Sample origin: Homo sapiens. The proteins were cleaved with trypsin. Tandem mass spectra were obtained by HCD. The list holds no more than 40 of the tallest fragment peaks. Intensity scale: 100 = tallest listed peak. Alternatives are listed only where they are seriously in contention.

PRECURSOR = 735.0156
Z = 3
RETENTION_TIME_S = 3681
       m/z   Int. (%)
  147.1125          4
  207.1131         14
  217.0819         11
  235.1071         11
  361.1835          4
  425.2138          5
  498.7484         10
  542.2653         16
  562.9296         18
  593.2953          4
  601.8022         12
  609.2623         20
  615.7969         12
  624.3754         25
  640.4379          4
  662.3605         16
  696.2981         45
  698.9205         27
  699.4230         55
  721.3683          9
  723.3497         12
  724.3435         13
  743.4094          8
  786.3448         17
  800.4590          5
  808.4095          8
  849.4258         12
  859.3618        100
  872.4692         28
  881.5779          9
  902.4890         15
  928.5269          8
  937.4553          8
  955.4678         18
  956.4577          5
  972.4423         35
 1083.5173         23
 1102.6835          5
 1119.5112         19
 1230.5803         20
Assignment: FSPIHSTGQQFIYSGC(+57.02)STGK via the M+1 peak
P(correct): 90%
Next best: -
Explained intensity: 50%
Species: Homo sapiens
Observed mass: 2202.025 Da (M+1 peak)
Identified fragments:
m/z 147.1125: y(1)
m/z 207.1131: a(2)
m/z 235.1071: b(2)
m/z 542.2653: b(10)++
m/z 609.2623: y(6)
m/z 615.7969: b(11)++
m/z 696.2981: y(7)
m/z 859.3618: y(8)
m/z 937.4553: b(9)-H2O
m/z 955.4678: b(9)
m/z 972.4423: y(9)
m/z 1083.5173: b(10)
m/z 1119.5112: y(10)
m/z 1230.5803: b(11)